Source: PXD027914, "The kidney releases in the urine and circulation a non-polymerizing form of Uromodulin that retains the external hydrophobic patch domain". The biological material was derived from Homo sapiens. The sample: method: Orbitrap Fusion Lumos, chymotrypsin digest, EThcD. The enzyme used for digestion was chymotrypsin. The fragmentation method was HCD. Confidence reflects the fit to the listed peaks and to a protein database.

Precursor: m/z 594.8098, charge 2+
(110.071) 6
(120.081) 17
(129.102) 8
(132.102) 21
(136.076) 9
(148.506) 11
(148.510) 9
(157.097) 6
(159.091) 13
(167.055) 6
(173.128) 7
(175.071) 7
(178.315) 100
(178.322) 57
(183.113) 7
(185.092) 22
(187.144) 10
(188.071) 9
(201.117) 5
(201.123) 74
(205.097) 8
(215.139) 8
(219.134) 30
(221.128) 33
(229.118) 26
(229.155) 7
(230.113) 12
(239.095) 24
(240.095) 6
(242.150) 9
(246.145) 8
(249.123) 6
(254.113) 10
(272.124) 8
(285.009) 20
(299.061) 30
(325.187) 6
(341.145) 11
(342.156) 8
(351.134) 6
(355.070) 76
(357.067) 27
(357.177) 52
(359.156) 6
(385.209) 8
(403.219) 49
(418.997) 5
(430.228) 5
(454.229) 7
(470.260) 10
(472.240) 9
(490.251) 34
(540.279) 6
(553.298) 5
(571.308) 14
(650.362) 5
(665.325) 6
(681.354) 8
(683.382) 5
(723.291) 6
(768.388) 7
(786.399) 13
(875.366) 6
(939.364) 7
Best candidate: DIQLTQSPSSL
ID confidence: confident
Mods: none
Formula: C50H85N13O20
Calculated monoisotopic mass: 1187.6034 Da
Share of listed intensity explained: 37%
Cleavages seen: 8 of 10
Protein match: Probable non-functional immunoglobulinn kappa variable 1-37 (IGKV1-37, A0A075B6S9)
Precursor neutral mass: 1187.605 Da
Assigned peaks:
- y1, 132.102
- a2, 201.123
- y2, 219.134
- b2, 229.118
- internal SPS-H2O, 254.113
- internal SPS, 272.124
- b3, 357.177
- internal SPSS, 359.156
- y4-H2O, 385.209
- y4, 403.219
- internal LTQS, 430.228
- b4, 470.260
- y5-H2O, 472.240
- y5, 490.251
- b5-H2O, 553.298
- b5, 571.308
- b6-H2O, 681.354
- b7-H2O, 768.388
- b7, 786.399